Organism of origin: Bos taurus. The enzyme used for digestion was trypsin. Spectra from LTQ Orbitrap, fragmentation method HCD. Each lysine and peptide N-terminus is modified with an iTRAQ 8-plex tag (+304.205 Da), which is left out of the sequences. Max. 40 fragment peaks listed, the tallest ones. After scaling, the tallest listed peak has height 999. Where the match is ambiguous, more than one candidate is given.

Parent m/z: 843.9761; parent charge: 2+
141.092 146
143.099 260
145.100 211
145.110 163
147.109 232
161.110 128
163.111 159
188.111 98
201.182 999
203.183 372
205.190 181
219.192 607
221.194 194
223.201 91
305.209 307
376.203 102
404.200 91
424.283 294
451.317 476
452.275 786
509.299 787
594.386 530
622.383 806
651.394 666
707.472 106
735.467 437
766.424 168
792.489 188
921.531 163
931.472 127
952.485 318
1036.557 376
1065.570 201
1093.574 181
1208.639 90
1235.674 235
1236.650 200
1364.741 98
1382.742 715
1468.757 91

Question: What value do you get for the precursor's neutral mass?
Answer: Taking the proton mass 1.00728 off the m/z and then multiplying by 2 gives 1685.938 Da.

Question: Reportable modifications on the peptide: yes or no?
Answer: Yes. What should be reported: methylation on E9.

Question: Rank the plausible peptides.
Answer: FGLLGEDGE[Methyl]K
How sure: 0.90
Competing matches: none close

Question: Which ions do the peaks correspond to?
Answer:
305.209,cleaved tag
424.283,a1
451.317,y1
452.275,b1
509.299,b2
622.383,b3
651.394,y3
707.472,a4
735.467,b4
766.424,y4
792.489,b5
921.531,b6
952.485,y6
1036.557,b7
1065.570,y7
1093.574,b8
1235.674,y9

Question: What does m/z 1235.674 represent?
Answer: The peak at m/z 1235.674 belongs to y9, i.e. the last 9 residues (GLLGEDGEK), charge 1+.

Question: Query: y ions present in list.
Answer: y1, y3, y4, y6, y7 and y9.